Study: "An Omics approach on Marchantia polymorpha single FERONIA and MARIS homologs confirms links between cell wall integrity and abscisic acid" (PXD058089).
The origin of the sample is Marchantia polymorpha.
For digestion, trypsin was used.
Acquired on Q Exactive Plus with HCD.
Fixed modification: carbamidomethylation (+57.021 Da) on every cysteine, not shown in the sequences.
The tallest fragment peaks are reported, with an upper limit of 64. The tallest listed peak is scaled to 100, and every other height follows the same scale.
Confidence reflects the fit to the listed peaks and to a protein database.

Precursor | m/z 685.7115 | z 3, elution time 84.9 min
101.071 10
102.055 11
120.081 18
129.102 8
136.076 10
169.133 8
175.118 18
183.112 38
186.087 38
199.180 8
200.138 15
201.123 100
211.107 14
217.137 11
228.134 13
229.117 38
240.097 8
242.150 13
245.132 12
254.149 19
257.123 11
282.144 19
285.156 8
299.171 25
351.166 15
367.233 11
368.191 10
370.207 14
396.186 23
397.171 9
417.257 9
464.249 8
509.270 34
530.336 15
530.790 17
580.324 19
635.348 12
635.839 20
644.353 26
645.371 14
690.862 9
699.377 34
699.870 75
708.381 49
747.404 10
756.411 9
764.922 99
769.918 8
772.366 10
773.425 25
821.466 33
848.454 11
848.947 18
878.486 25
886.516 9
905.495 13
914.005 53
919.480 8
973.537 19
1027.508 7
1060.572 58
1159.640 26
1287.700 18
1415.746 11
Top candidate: EVANLLQQVSSLQDINKR
ID confidence: very strong, 99%
Formula: C87H151N27O30; Theoretical neutral mass: 2054.1120 Da; Mass error: +0.3 ppm; Bonds covered: 15 of 17; Species: Marchantia polymorpha
Assigned peaks: 101.07 [imm(Q)], 102.06 [a1], 175.12 [y1], 186.09 [internal AN], 200.14 [internal NL-CO], 201.12 [a2], 211.11 [b2-H2O], 228.13 [internal NL], 229.12 [b2], 242.15 [internal LQ], 257.12 [internal QQ], 282.14 [b3-H2O], 285.16 [internal VAN], 299.17 [internal ANL], 370.21 [internal LQQ], 396.19 [b4-H2O], 397.17 [b4-NH3], 417.26 [y3], 509.27 [b5-H2O], 530.34 [y4], 530.79 [y9 2+], 580.32 [y10 2+], 635.35 [y11-H2O 2+], 635.84 [y11-NH3 2+], 644.35 [y11 2+], 645.37 [y5], 699.38 [y12-H2O 2+], 699.87 [y12-NH3 2+], 708.38 [y12 2+], 764.92 [y13 2+], 773.43 [y6], 821.47 [y14 2+], 878.49 [y15 2+], 886.52 [y7], 905.50 [y16-NH3 2+], 914.01 [y16 2+], 973.54 [y8], 1060.57 [y9], 1159.64 [y10], 1287.70 [y11], 1415.75 [y12]